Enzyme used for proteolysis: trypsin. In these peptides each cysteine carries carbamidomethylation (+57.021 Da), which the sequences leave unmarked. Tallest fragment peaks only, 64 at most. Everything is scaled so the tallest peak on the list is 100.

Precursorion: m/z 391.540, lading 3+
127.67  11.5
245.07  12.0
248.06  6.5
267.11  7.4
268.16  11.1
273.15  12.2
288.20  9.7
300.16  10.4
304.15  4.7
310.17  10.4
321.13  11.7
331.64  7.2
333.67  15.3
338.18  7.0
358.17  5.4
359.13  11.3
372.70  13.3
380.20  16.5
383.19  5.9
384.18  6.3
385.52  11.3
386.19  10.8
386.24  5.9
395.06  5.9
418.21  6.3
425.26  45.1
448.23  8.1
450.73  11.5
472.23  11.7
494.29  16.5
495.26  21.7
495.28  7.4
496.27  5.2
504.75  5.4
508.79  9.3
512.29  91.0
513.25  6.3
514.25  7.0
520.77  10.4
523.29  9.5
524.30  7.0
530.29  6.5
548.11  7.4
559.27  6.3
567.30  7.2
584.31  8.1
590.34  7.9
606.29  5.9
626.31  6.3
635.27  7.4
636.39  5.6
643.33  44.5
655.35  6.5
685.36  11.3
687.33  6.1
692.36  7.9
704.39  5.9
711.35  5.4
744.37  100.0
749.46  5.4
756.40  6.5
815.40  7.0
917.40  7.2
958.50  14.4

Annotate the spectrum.
b(3): 273.15
y(2): 288.20
internal SHL: 338.18
y(6)^2: 372.70
y(3): 425.26
y(8)^2: 450.73
y(4)-H2O: 494.29
y(4)-NH3: 495.26
y(4): 512.29
b(6)-NH3: 513.25
y(10)-NH3^2: 514.25
b(6): 530.29
y(5)-NH3: 626.31
y(5): 643.33
y(6): 744.37

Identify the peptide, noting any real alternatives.
1. KSGGVTMSHLR [99%]

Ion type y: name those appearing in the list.
y2, y3, y4, y5, y6 and y8.

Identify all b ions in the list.
b3 and b6.